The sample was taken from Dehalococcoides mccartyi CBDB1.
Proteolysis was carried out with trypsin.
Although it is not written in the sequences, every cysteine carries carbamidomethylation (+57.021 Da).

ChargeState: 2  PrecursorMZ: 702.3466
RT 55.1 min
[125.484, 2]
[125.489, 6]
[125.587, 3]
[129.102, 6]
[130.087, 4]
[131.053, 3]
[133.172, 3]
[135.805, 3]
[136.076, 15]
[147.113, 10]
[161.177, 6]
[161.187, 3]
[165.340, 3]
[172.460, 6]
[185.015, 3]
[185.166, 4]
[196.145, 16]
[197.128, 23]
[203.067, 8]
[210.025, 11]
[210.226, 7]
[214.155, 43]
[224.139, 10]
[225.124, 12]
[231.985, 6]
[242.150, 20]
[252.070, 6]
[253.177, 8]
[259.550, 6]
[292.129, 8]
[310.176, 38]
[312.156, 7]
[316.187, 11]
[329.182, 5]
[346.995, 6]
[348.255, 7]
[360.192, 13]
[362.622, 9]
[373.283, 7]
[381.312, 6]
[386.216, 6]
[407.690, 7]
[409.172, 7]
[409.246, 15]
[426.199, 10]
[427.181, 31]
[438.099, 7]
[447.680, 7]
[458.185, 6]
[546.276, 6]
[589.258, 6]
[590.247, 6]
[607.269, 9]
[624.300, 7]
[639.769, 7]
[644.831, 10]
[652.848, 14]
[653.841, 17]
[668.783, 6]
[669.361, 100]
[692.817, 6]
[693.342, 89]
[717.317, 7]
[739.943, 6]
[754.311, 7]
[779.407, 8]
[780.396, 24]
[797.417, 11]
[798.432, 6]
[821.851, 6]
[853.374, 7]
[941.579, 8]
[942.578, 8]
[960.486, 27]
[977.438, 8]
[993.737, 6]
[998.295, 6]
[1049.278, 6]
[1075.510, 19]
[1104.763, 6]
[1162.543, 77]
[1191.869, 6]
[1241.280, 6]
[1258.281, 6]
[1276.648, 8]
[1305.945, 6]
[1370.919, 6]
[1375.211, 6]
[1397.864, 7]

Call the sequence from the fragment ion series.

The precursor ion at m/z 702.3466 carries charge 2+, so its neutral mass is 1402.679 Da.

Stepping through the y ions from the C-terminus, beginning from water plus a proton (19.018):
y1 147.113: +128.095 = K
y2 310.176: +163.063 = Y
y3 409.246: +99.070 = V
y5 669.361: +260.115 = maybe L/I + M(+15.99), or P + Y; order not shown
y6 797.417: +128.056 = Q
y7 960.486: +163.069 = Y
y8 1075.510: +115.024 = D
y9 1162.543: +87.033 = S
What remains between the final y ion and the whole peptide (MH+)? 241.14 = maybe L/I + Q; order not shown

The b-ion series, read from the N-terminus, with a start of 1.007 (one proton):
b2 242.150: +241.143 = maybe L/I + Q; order not shown
b3 329.182: +87.032 = S
b5 607.269: +278.087 = maybe D + Y, or M + M(+15.99); order not shown

From these steps alone: [241.143]SDYQ[260.115]VYK.

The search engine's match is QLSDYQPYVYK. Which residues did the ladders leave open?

241.143 = QL (calculated 241.143)
260.115 = PY (calculated 260.116)
The whole peptide comes to 1402.677 Da, against 1402.679 measured.

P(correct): 0.99
Fragment annotation: 129.102 = y1-H2O, 130.087 = y1-NH3, 136.076 = immonium Y, 147.113 = y1, 203.067 = int SD, 214.155 = a2, 224.139 = b2-H2O, 225.124 = b2-NH3, 242.150 = b2, 292.129 = int YQ, 310.176 = y2, 312.156 = b3-NH3, 329.182 = b3, 360.192 = int PYV, 409.246 = y3, 426.199 = b4-H2O, 427.181 = b4-NH3, 589.258 = b5-H2O, 590.247 = b5-NH3, 607.269 = b5, 669.361 = y5, 693.342 = precursor-H2O^2, 717.317 = b6-H2O, 780.396 = y6-NH3, 797.417 = y6, 960.486 = y7, 977.438 = b8-H2O, 1075.510 = y8, 1162.543 = y9